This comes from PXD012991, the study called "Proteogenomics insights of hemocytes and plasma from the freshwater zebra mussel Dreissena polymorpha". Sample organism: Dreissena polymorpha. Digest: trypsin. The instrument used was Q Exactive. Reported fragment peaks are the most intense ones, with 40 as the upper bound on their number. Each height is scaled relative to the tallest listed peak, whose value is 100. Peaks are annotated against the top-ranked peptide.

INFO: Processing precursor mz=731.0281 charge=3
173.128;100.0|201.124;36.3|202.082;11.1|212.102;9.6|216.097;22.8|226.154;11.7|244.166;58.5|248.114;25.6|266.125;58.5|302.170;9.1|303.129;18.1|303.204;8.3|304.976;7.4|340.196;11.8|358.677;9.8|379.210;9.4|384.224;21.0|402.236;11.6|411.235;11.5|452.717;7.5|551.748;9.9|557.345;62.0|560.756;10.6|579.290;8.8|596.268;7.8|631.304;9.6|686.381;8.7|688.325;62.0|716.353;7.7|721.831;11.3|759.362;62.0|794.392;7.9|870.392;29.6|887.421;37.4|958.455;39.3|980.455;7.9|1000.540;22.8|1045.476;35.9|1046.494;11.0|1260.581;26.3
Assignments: 201.124 = y2-NH3, 248.114 = b3-H2O, 266.125 = b3, 340.196 = int PNK, 358.677 = b7++, 379.210 = b4, 411.235 = int PNKA, 452.717 = b9++, 551.748 = b11-H2O++, 557.345 = y5, 560.756 = b11++, 579.290 = b6, 596.268 = b12++, 686.381 = y6, 716.353 = b7, 1000.540 = y9, 1260.581 = b13-H2O
Plausible peptides:
  GAHIEAHTSSEASNLEPNKAK (confidence 90%)
Modified residues: none | Formula: C91H147N29O34 | Matched intensity: 36%